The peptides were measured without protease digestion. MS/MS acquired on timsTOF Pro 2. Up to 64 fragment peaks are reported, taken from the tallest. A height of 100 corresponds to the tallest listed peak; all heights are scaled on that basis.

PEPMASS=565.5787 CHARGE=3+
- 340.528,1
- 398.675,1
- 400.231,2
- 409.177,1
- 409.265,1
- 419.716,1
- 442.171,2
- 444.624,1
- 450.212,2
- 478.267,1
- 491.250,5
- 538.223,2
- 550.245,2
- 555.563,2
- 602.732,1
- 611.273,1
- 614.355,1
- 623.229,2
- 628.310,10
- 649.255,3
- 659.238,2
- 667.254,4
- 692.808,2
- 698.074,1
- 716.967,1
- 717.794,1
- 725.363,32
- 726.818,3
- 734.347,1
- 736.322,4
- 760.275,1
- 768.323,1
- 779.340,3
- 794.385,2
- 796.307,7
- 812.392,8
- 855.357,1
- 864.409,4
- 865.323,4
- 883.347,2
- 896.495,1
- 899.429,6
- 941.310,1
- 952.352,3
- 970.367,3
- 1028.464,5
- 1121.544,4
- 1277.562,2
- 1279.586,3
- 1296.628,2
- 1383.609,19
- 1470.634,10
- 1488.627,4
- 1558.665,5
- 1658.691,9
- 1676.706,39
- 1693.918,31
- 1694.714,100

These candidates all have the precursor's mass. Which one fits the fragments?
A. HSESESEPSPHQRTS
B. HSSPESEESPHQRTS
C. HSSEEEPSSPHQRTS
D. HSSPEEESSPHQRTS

Answer: D (HSSPEEESSPHQRTS).

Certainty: 0.99
Interpreted peaks: {"b4": 409.177, "b8++": 442.171, "y8++": 450.212, "y4": 491.250, "b5": 538.223, "b11++": 602.732, "y5-NH3": 611.273, "y5": 628.310, "b6-H2O": 649.255, "internal-PEEESS": 659.238, "b6": 667.254, "y6": 725.363, "y13-H2O++": 726.818, "b13-NH3++": 736.322, "y14++": 779.340, "y7-H2O": 794.385, "b7": 796.307, "y7": 812.392, "b8-H2O": 865.323, "b8": 883.347, "y8": 899.429, "b9-H2O": 952.352, "b9": 970.367, "y9": 1028.464, "y12": 1383.609, "y13": 1470.634, "b13": 1488.627, "precursor": 1694.714}